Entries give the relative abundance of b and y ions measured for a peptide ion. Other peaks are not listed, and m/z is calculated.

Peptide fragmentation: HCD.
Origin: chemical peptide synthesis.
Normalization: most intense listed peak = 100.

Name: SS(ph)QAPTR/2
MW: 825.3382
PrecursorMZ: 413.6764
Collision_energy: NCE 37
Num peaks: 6
175.119 30 y1
222.632 1 y4(2+)
276.167 9 y2
373.219 100 y3
444.257 51 y4
572.315 5 y5

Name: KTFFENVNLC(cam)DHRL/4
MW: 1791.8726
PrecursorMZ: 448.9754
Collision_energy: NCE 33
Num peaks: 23
132.102 52 y1
230.150 12 b2
270.648 3 y4(2+)
288.203 23 y2
327.168 3 b5(2+)
350.663 35 y5(2+)
377.218 39 b3
407.205 44 y6(2+)
425.262 100 y3
433.724 1 b7(2+)
464.227 55 y7(2+)
513.761 15 y8(2+)
524.287 43 b4
540.289 34 y4
570.783 12 y9(2+)
627.303 5 b10(2+)
635.304 7 y10(2+)
653.329 16 b5
700.320 62 y5
767.372 15 b6
813.404 17 y6
927.447 12 y7
1026.515 2 y8

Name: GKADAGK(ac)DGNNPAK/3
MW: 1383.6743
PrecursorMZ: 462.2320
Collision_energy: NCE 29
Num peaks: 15
147.113 17 y1
186.124 19 b2
218.150 6 y2
257.161 6 b3
300.659 2 y6(2+)
315.203 48 y3
335.680 7 b7(2+)
372.188 16 b4
429.246 11 y4
443.225 32 b5
500.246 12 b6
543.289 12 y5
600.310 52 y6
670.352 10 b7
715.337 100 y7